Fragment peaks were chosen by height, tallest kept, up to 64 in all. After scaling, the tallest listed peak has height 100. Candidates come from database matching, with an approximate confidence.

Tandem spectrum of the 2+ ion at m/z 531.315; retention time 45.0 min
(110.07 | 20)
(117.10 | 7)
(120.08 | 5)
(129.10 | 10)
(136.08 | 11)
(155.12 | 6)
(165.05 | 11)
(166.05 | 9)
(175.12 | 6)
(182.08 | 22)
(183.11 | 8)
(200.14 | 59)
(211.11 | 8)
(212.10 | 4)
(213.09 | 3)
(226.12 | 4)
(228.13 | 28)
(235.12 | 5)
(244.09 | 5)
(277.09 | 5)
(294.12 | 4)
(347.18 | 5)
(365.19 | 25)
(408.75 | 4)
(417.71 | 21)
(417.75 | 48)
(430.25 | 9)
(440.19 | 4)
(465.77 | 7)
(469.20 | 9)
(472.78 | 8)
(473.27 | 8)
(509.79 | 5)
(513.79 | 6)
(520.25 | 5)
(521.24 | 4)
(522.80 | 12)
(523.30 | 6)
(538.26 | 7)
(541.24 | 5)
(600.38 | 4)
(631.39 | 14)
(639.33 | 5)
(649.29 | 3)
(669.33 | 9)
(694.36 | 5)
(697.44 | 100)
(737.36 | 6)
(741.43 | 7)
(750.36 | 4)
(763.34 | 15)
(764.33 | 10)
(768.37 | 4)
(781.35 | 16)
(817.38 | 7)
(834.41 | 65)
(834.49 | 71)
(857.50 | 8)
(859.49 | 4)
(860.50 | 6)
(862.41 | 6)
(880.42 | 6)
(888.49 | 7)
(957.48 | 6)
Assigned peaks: H immonium = 110.07 | a2 = 200.14 | b2-NH3 = 211.11 | b2 = 228.13 | internal HP = 235.12 | b3-H2O = 347.18 | b3 = 365.19 | y7 2+ = 417.75 | b7 2+ = 430.25 | b8 2+ = 465.77 | y8-NH3 2+ = 473.27 | p-NH3 2+ = 522.80 | y5 = 600.38 | y6 = 697.44 | y7 = 834.49 | b7 = 859.49
Rank 1: VQHPRLQAL
Est. probability: 99%
Modified residues: none; Explained intensity: 50%; Bonds covered: 5 of 8; Protein: Transcription factor Jun (JUN, P05412); Position in protein: 217-225; Precursor neutral mass: 1060.615 Da

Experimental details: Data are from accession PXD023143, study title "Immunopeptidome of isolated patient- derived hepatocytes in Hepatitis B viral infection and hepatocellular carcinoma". Sample species: Homo sapiens. Sample details: extract: HLA-I bound peptides (immunoprecipitation). No protease was added before measurement. Instrument: Orbitrap Fusion Lumos, HCD.